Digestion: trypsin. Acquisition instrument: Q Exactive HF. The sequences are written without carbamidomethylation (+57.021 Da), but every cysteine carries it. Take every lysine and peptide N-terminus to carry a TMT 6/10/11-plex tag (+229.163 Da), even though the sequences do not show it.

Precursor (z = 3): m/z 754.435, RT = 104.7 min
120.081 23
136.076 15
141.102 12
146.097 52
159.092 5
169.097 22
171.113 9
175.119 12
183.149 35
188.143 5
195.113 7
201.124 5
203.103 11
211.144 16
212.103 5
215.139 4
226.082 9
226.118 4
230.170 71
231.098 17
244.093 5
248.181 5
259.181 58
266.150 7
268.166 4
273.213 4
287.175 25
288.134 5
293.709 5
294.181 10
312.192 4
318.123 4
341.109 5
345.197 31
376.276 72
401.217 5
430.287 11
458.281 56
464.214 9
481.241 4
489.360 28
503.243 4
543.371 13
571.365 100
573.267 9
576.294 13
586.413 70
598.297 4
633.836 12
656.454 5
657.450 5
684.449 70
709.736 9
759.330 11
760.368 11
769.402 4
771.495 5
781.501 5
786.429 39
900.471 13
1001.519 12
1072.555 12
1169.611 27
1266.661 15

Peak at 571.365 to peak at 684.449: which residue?
The two peaks differ by 113.084; this matches leucine or isoleucine (L/I), residue mass 113.084.

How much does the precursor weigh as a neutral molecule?
2260.283 Da, found by subtracting 1.00728 from the m/z and multiplying the difference by 3.

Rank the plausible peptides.
1) DLLLPITPPATNPLLQCR, probability 99%

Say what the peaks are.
{"175.119": "y1", "230.170": "tag ion", "266.150": "internal PPA", "294.181": "internal PIT-H2O", "312.192": "internal PIT", "318.123": "y2-NH3", "345.197": "b1", "430.287": "a2", "458.281": "b2", "481.241": "internal PPATN", "543.371": "a3", "571.365": "b3", "576.294": "y4", "633.836": "y11(2+)", "656.454": "a4", "684.449": "b4", "769.402": "y6-NH3", "781.501": "b5", "786.429": "y6", "900.471": "y7", "1001.519": "y8", "1072.555": "y9", "1169.611": "y10", "1266.661": "y11"}

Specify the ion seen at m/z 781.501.
The signal at m/z 781.501 is annotated b5: the first 5 residues (DLLLP), charge 1+.

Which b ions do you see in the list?
b1, b2, b3, b4 and b5.

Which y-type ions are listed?
y1, y4, y6, y7, y8, y9, y10 and y11.